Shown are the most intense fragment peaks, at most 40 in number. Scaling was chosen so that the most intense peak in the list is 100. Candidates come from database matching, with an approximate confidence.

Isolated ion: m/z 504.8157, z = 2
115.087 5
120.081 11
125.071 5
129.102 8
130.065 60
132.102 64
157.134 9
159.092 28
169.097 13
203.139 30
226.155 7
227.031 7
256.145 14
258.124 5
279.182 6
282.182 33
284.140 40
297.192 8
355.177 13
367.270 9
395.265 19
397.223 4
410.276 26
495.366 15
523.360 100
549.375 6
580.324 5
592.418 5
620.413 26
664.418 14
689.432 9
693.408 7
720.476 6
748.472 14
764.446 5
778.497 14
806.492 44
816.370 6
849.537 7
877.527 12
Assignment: KPALLPWAL, probability 0.99
Formula: C51H81N11O10
Monoisotopic mass: 1007.6168 Da
Precursor mass error: +0.1 ppm
Bond coverage: 7 of 8
Species: Homo sapiens
Precursor neutral mass: 1007.617 Da
Explained peaks:
m/z 132.10: y1
m/z 159.09: imm. W
m/z 169.10: int(PA)
m/z 203.14: y2
m/z 226.16: b2
m/z 256.15: int(PW-CO)
m/z 258.12: int(WA)
m/z 279.18: b3-H2O
m/z 282.18: int(PAL)
m/z 284.14: int(PW)
m/z 297.19: b3
m/z 355.18: int(PWA)
m/z 395.27: int(PALL)
m/z 397.22: int(LPW)
m/z 410.28: b4
m/z 495.37: a5
m/z 523.36: b5
m/z 592.42: a6
m/z 620.41: b6
m/z 778.50: a7
m/z 806.49: b7
m/z 849.54: a8
m/z 877.53: b8

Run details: The sample was obtained from Homo sapiens. The sample: material: lung tumor tissue; clinical group: non-small cell lung carcinoma; extract: MHC class I immunoprecipitation (W6/32), eluted peptides. No protease step here; the peptides were measured undigested. These spectra were measured on orbitrap.